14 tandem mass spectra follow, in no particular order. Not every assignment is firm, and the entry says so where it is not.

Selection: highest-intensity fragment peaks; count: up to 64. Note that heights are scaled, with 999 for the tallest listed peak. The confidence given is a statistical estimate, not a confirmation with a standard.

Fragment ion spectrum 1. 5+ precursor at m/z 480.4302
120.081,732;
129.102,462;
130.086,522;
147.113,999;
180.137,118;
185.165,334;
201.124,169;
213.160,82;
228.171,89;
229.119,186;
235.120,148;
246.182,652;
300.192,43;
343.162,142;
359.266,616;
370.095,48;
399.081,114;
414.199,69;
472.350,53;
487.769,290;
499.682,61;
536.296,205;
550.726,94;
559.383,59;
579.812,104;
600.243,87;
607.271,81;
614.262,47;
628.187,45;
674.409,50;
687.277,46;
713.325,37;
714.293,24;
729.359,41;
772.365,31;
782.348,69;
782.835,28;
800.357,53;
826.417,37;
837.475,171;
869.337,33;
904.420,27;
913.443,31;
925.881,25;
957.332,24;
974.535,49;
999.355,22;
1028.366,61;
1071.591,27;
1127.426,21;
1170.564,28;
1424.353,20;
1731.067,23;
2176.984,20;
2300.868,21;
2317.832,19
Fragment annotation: none
Ranked matches: none found

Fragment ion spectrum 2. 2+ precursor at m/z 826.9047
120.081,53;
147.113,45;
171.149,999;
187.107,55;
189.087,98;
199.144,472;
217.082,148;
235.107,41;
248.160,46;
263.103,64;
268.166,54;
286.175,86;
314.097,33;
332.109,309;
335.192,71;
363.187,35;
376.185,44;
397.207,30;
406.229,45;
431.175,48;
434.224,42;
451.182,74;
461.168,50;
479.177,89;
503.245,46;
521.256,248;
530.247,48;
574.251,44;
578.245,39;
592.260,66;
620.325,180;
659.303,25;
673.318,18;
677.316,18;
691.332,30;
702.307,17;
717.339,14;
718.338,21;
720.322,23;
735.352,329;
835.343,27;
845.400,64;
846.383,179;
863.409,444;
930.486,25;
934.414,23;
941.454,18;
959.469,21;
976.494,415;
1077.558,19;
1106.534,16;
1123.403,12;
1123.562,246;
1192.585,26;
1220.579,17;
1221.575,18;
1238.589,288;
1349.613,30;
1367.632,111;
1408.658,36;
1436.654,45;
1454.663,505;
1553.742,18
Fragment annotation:
m/z 120.081: immonium F
m/z 147.113: y1
m/z 171.149: a2
m/z 187.107: internal VS
m/z 189.087: internal ST
m/z 199.144: b2
m/z 217.082: internal SE
m/z 235.107: internal DF-28
m/z 248.160: y2
m/z 263.103: internal DF
m/z 268.166: b3-18
m/z 286.175: b3
m/z 314.097: internal SED-18
m/z 332.109: internal SED
m/z 335.192: y3
m/z 376.185: internal DFL
m/z 397.207: b4-18
m/z 406.229: y4
m/z 431.175: internal VSED
m/z 479.177: internal SEDF
m/z 503.245: y5-18
m/z 521.256: y5
m/z 530.247: b5
m/z 620.325: y6
m/z 659.303: b6-18
m/z 677.316: b6
m/z 717.339: y7-18
m/z 735.352: y7
m/z 845.400: y8-18
m/z 846.383: y8-17
m/z 863.409: y8
m/z 959.469: y9-17
m/z 976.494: y9
m/z 1106.534: y10-17
m/z 1123.562: y10
m/z 1220.579: y11-18
m/z 1221.575: y11-18 13C
m/z 1238.589: y11
m/z 1349.613: y12-18
m/z 1367.632: y12
m/z 1436.654: y13-18
m/z 1454.663: y13
m/z 1553.742: y14
Ranked matches:
#1 VVSEDFLQDVS[+27.9949]ASTK, about even, 55%
#2 VVSEDFLQDVSAS[+27.9949]TK, less likely, 35%

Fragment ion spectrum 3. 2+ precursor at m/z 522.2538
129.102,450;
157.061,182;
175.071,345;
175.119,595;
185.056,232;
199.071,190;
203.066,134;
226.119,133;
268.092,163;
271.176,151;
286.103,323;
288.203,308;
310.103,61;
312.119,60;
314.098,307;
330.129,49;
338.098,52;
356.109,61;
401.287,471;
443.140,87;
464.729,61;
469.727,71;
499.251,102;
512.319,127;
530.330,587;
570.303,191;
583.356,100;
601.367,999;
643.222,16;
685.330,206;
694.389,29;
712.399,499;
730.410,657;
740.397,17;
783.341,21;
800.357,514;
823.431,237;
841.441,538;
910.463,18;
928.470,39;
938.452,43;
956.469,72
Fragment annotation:
m/z 175.071: a2
m/z 175.119: y1
m/z 185.056: b2-18
m/z 203.066: b2
m/z 271.176: y2-17
m/z 288.203: y2
m/z 312.119: internal EE[-18.0106]A
m/z 314.098: b3-18
m/z 401.287: y3
m/z 443.140: b4
m/z 512.319: y4-18
m/z 530.330: y4
m/z 583.356: y5-18
m/z 601.367: y5
m/z 643.222: b6
m/z 694.389: y6-18
m/z 712.399: y6
m/z 823.431: y7-18
m/z 841.441: y7
m/z 910.463: y8-18
m/z 928.470: y8
Ranked matches:
#1 DSEE[-18.0106]AEIIR, highly likely, 85%
#2 DSE[-18.0106]EAEIIR, less likely, 5%

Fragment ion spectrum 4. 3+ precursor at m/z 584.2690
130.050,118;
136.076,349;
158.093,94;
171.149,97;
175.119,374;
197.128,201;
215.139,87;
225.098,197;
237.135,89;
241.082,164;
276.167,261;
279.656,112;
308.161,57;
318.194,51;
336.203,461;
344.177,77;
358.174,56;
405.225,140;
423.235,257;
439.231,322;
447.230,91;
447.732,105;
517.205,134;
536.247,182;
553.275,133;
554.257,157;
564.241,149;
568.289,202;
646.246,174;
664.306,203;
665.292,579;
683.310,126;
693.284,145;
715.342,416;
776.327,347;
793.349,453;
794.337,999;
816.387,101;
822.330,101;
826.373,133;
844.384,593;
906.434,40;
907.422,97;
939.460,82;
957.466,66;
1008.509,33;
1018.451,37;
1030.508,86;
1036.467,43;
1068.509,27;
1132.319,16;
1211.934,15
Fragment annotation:
m/z 136.076: immonium Y
m/z 158.093: y1-17
m/z 171.149: a2
m/z 175.119: y1
m/z 225.098: internal HS
m/z 237.135: internal VH
m/z 276.167: y2
m/z 318.194: b3-18
m/z 336.203: b3
m/z 358.174: b6(2+)
m/z 405.225: b4-18
m/z 423.235: b4
m/z 439.231: y3
m/z 517.205: internal HSYE
m/z 536.247: y4
m/z 568.289: b5-18
m/z 665.292: y5
m/z 715.342: b6
m/z 776.327: y6-18
m/z 794.337: y6
m/z 816.387: a7
m/z 826.373: y13(2+)
m/z 844.384: b7
m/z 907.422: y7
m/z 939.460: b8-18
m/z 957.466: b8
m/z 1018.451: y8-18
m/z 1036.467: y8
m/z 1068.509: b9-18
Ranked matches:
#1 VVHSYEELEEN[-17.0265]YTR, more likely than not, 70%

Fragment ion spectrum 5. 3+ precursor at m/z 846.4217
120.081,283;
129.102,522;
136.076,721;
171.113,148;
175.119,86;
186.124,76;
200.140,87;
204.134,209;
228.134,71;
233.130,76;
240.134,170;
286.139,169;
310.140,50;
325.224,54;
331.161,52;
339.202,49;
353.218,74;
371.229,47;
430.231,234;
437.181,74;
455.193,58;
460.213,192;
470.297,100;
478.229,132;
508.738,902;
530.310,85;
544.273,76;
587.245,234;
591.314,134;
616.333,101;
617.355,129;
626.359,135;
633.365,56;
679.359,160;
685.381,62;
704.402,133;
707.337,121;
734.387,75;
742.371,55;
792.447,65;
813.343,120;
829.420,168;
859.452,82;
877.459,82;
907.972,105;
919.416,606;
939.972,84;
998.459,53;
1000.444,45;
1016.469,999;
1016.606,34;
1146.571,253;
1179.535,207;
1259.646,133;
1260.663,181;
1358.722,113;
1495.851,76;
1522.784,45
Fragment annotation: none
Ranked matches: unassigned

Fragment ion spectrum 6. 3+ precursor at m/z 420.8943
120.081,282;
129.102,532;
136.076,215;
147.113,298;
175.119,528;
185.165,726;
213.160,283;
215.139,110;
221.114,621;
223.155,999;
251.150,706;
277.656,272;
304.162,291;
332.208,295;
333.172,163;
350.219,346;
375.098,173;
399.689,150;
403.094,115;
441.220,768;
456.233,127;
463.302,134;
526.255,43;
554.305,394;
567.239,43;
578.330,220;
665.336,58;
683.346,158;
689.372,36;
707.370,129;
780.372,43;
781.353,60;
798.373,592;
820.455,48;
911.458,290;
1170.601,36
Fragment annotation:
m/z 175.119: y1
m/z 185.165: internal IV-28
m/z 213.160: internal IV
m/z 221.114: y3(2+)
m/z 223.155: a2
m/z 251.150: b2
m/z 277.656: y4(2+)
m/z 304.162: y2
m/z 332.208: b3-18
m/z 333.172: y5-18(2+)
m/z 350.219: b3
m/z 399.689: y6(2+)
m/z 441.220: y3
m/z 456.233: y7(2+)
m/z 463.302: b4
m/z 554.305: y4
m/z 578.330: b5
m/z 665.336: y5-18
m/z 683.346: y5
m/z 707.370: b6
m/z 781.353: y6-17
m/z 798.373: y6
m/z 820.455: b7
m/z 911.458: y7
Ranked matches:
#1 HIVLDEIHER, almost certain, 99%

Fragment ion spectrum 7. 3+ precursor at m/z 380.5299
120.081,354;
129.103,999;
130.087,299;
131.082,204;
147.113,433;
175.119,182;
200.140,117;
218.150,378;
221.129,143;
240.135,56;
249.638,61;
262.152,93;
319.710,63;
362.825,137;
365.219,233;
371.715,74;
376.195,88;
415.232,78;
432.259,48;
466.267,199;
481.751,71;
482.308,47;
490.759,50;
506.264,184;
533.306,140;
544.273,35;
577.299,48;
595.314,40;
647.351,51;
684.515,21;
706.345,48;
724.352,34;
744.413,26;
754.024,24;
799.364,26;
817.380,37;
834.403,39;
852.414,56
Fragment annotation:
m/z 120.081: immonium F
m/z 129.103: y1-18
m/z 130.087: y1-17
m/z 131.082: a2
m/z 147.113: y1
m/z 200.140: y2-18
m/z 218.150: y2
m/z 365.219: y3
m/z 415.232: b4
m/z 466.267: y4
m/z 481.751: y8-18(2+)
m/z 490.759: y8(2+)
m/z 544.273: b5
m/z 577.299: y5-18
m/z 595.314: y5
m/z 706.345: y6-18
m/z 724.352: y6
m/z 834.403: y7-18
m/z 852.414: y7
Ranked matches:
#1 GTKQEETFAK via the M+1 peak, almost certain, 99%

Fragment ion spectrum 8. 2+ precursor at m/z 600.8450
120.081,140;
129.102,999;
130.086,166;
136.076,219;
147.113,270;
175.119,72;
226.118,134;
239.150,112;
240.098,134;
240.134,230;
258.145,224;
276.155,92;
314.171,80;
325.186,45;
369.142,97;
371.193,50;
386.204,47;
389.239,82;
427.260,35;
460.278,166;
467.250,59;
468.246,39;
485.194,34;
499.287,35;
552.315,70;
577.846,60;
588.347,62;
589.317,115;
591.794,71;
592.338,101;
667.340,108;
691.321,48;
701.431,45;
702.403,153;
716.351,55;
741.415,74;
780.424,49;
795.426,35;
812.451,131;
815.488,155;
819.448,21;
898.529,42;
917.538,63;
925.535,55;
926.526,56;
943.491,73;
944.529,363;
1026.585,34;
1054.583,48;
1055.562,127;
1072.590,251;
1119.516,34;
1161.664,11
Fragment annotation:
m/z 129.102: y1-18
m/z 130.086: y1-17
m/z 147.113: y1
m/z 239.150: b2-18
m/z 240.134: b2-17
m/z 258.145: y2-18
m/z 276.155: y2
m/z 314.171: internal LEA
m/z 371.193: internal QEL
m/z 386.204: b3
m/z 389.239: y3
m/z 460.278: y4
m/z 499.287: b4
m/z 589.317: y5
m/z 592.338: precursor-17(2+)
m/z 702.403: y6
m/z 741.415: b6
m/z 795.426: b7-17
m/z 812.451: b7
m/z 815.488: y7
m/z 925.535: b8
m/z 926.526: y8-18
m/z 944.529: y8
m/z 1026.585: a9
m/z 1054.583: b9
m/z 1055.562: y9-17
m/z 1072.590: y9
Ranked matches:
#1 KQELLEALT[+27.9949]K, highly likely, 90%

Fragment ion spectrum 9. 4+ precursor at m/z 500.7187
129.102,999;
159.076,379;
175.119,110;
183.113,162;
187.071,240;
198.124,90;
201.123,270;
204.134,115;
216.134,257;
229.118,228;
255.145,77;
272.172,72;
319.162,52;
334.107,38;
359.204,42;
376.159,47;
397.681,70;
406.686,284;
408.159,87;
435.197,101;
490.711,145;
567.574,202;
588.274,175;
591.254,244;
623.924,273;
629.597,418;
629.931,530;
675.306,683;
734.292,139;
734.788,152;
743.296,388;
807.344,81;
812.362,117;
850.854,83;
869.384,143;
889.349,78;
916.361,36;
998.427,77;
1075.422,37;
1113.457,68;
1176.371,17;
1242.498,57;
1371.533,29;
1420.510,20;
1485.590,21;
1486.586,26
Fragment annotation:
m/z 159.076: internal AS
m/z 175.119: y1
m/z 187.071: internal DA
m/z 198.124: internal SK-18
m/z 201.123: a2
m/z 216.134: internal SK
m/z 229.118: b2
m/z 255.145: y2-17
m/z 272.172: y2
m/z 359.204: y3
m/z 397.681: y7-18(2+)
m/z 406.686: y7(2+)
m/z 435.197: y8(2+)
m/z 490.711: y9-18(2+)
m/z 567.574: y15(3+)
m/z 588.274: y5
m/z 591.254: y16(3+)
m/z 629.597: y17(3+)
m/z 629.931: y17(3+) 13C
m/z 675.306: y6
m/z 734.292: y13-18(2+)
m/z 734.788: y13-17(2+)
m/z 743.296: y13(2+)
m/z 807.344: y14(2+)
m/z 812.362: y7
m/z 850.854: y15(2+)
m/z 869.384: y8
m/z 998.427: y9
m/z 1113.457: y10
m/z 1242.498: y11
m/z 1371.533: y12
m/z 1485.590: y13
m/z 1486.586: y13 13C
Ranked matches:
#1 IDASKNEEDEGHSNS[+27.9949]SPR, more likely than not, 80%

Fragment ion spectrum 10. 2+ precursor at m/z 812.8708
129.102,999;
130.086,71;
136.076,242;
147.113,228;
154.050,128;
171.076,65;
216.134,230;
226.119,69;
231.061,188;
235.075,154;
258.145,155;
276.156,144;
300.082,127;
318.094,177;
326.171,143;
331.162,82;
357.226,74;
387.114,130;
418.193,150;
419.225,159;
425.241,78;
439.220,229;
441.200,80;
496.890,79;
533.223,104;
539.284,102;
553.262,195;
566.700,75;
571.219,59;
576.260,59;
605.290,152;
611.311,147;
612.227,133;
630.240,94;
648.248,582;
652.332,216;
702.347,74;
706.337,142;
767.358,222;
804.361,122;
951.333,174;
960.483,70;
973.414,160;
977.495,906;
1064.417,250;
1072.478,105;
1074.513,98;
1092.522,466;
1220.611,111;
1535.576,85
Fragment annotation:
m/z 129.102: y1-18
m/z 130.086: y1-17
m/z 136.076: immonium Y
m/z 147.113: y1
m/z 216.134: internal SK
m/z 231.061: b2
m/z 258.145: y2-18
m/z 276.156: y2
m/z 300.082: b3-18
m/z 318.094: b3
m/z 326.171: internal DPI
m/z 331.162: internal SKD
m/z 387.114: b4-18
m/z 418.193: internal DSSK
m/z 425.241: internal PIDV
m/z 439.220: y3
m/z 441.200: internal DPID
m/z 533.223: b5
m/z 539.284: internal PIDVN
m/z 553.262: y4
m/z 630.240: b6-18
m/z 648.248: b6
m/z 652.332: y5
m/z 702.347: internal PIDVNY
m/z 767.358: y6
m/z 804.361: precursor-17(2+)
m/z 973.414: b9
m/z 977.495: y8
m/z 1072.478: b10
m/z 1074.513: y9-18
m/z 1092.522: y9
m/z 1220.611: y10
Ranked matches:
#1 DDSSKDPIDVNYEK, almost certain, 99%

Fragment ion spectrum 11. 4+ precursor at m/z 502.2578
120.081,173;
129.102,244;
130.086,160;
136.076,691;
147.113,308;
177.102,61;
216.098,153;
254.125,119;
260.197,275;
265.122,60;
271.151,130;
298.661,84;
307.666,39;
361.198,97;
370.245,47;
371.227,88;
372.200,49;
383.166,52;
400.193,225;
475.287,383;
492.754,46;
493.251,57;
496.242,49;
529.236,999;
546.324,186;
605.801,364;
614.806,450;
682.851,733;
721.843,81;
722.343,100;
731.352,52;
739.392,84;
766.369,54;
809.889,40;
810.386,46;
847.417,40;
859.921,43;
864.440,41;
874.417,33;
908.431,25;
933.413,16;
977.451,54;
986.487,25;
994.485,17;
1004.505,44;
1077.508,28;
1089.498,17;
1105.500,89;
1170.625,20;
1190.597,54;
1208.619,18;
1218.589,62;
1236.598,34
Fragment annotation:
m/z 120.081: immonium F
m/z 129.102: y1-18
m/z 130.086: y1-17
m/z 136.076: immonium Y
m/z 147.113: y1
m/z 216.098: internal SQ
m/z 254.125: b2-17
m/z 260.197: y2
m/z 265.122: b4(2+)
m/z 271.151: b2
m/z 361.198: internal GFR
m/z 370.245: y3-18
m/z 371.227: y3-17
m/z 372.200: a3
m/z 383.166: b3-17
m/z 400.193: b3
m/z 475.287: y4
m/z 492.754: b8-18(2+)
m/z 493.251: b8-17(2+)
m/z 529.236: b4
m/z 546.324: y5
m/z 605.801: b10-18(2+)
m/z 614.806: b10(2+)
m/z 682.851: y12(2+)
m/z 721.843: b12-18(2+)
m/z 722.343: b12-18(2+) 13C
m/z 739.392: y13(2+)
m/z 766.369: b13(2+)
m/z 809.889: b14(2+)
m/z 810.386: b14(2+) 13C
m/z 859.921: y15-17(2+)
m/z 986.487: y9-18
m/z 1004.505: y9
Ranked matches:
#1 NREELGFRPEYS[-18.0106]ASQLK, about even, 40%
#2 NREELGFRPE[-18.0106]YSASQLK, about even, 40%

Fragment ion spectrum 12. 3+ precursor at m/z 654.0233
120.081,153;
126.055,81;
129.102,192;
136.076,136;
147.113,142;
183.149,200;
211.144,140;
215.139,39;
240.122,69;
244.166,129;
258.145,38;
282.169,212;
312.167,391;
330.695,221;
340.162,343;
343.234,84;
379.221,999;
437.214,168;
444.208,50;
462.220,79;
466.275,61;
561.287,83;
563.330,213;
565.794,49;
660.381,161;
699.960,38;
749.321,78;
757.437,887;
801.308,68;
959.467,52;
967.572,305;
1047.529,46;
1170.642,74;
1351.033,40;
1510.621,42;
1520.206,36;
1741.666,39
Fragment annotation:
m/z 120.081: immonium F
m/z 129.102: y1-18
m/z 136.076: immonium Y
m/z 147.113: y1
m/z 215.139: a2
m/z 244.166: y2
m/z 258.145: internal EK
m/z 282.169: y4(2+)
m/z 330.695: y5(2+)
m/z 379.221: y6(2+)
m/z 563.330: y4
m/z 660.381: y5
m/z 757.437: y6
Ranked matches:
#1 IEEFLEEKLAPPRYPK via the M+1 peak, more likely than not, 65%

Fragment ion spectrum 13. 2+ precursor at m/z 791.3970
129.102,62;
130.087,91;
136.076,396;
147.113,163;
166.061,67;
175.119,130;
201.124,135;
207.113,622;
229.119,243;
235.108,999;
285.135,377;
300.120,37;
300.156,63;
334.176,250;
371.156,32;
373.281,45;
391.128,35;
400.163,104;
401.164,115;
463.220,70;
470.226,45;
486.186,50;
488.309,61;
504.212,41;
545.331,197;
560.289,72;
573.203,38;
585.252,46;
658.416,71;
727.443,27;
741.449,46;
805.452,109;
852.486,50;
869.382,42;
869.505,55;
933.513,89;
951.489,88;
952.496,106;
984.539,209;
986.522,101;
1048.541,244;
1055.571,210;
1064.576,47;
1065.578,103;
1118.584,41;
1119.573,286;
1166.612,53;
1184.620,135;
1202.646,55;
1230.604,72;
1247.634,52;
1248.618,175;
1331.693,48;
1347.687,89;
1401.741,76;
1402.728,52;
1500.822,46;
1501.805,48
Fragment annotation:
m/z 129.102: y1-18
m/z 130.087: y1-17
m/z 136.076: immonium Y
m/z 147.113: y1
m/z 201.124: internal VE-28
m/z 207.113: a2
m/z 229.119: internal VE
m/z 235.108: b2
m/z 300.156: internal VEA
m/z 334.176: b3
m/z 373.281: y3
m/z 391.128: internal N[+0.9840]QM[+15.9949]
m/z 463.220: b4
m/z 488.309: y4
m/z 504.212: internal N[+0.9840]QM[+15.9949]L
m/z 545.331: y5
m/z 560.289: y10(2+)
m/z 658.416: y6
m/z 741.449: y7-64
m/z 805.452: y7
m/z 933.513: y8
m/z 984.539: y9-64
m/z 1048.541: y9
m/z 1055.571: y10-64
m/z 1119.573: y10
m/z 1184.620: y11-64
m/z 1230.604: y11-18
m/z 1248.618: y11
m/z 1347.687: y12
Ranked matches:
#1 AYVEAN[+0.9840]QM[+15.9949]LGDLIK, almost certain, 99%

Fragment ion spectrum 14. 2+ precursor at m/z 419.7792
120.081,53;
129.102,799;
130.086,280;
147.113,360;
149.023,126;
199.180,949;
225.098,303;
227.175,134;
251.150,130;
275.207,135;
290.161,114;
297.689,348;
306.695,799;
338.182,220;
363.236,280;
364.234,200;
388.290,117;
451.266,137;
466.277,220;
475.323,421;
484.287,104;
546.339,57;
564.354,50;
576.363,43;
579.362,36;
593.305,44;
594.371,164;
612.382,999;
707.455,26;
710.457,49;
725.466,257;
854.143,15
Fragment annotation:
m/z 129.102: y1-18
m/z 130.086: y1-17
m/z 147.113: y1
m/z 199.180: a2
m/z 225.098: internal HS
m/z 227.175: b2
m/z 251.150: internal IH
m/z 275.207: y2
m/z 297.689: y5-18(2+)
m/z 306.695: y5(2+)
m/z 338.182: internal IHS
m/z 363.236: y6(2+)
m/z 364.234: b3
m/z 388.290: y3
m/z 451.266: b4
m/z 466.277: internal HSLK
m/z 475.323: y4
m/z 546.339: b5-18
m/z 564.354: b5
m/z 594.371: y5-18
m/z 612.382: y5
m/z 707.455: y6-18
m/z 725.466: y6
Ranked matches:
#1 IIHSLKK, almost certain, 99%

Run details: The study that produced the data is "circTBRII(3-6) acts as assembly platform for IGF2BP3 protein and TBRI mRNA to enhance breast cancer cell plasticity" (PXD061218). Origin (species): Homo sapiens. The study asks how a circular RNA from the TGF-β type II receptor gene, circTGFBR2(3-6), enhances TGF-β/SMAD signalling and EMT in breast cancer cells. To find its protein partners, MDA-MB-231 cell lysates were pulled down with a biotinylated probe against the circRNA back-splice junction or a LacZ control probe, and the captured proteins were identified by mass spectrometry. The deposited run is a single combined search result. Conditions of this sample: strain: MDA-MB-231; material: cell lysate; extract: RNA pull-down with biotinylated antisense probe, on-bead tryptic digest. Digestion enzyme: trypsin. Fragmentation was carried out by HCD, with Orbitrap Exploris 480 as the instrument.